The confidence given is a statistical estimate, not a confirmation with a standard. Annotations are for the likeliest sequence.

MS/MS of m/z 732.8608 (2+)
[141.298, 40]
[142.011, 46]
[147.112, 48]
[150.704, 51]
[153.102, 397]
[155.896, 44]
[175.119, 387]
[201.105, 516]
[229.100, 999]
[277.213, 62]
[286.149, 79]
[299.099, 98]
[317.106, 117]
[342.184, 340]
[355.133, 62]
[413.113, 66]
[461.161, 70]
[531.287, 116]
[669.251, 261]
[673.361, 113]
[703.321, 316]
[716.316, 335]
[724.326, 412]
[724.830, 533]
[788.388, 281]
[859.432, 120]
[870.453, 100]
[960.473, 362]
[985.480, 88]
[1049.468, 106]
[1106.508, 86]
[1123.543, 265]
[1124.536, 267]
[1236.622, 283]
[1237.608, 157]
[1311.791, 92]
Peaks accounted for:
147.112  y1
531.287  y5
673.361  y7
788.388  y8
859.432  y9
960.473  y10
1123.543  y11
1236.622  y12
229.100  b2
342.184  b3
1106.508  y11-NH3
201.105  a2
Sequence: PMIYTADAAGNNVK
Est. probability: 0.99
Chemical formula: C63H101N17O21S
Calculated mass: 1463.7079 Da
Precursor error: -0.6 ppm
Intensity explained: 46%
Cleavages seen: 8 of 13
Protein match: Tol-Pal system protein TolB (tolB, Q6MRB2)
Location: 335-348
Protein's organism: Bdellovibrio bacteriovorus
Stretches of unproven order: P1-M2, G10-V13

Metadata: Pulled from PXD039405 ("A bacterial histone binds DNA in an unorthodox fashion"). The sample: organism: Bdellovibrio bacteriovorus; material: cells; extract: whole cell extract; method: Q Exactive, HCD, 120 min gradient. Proteins were proteolysed with trypsin. For these spectra the fragmentation method was HCD.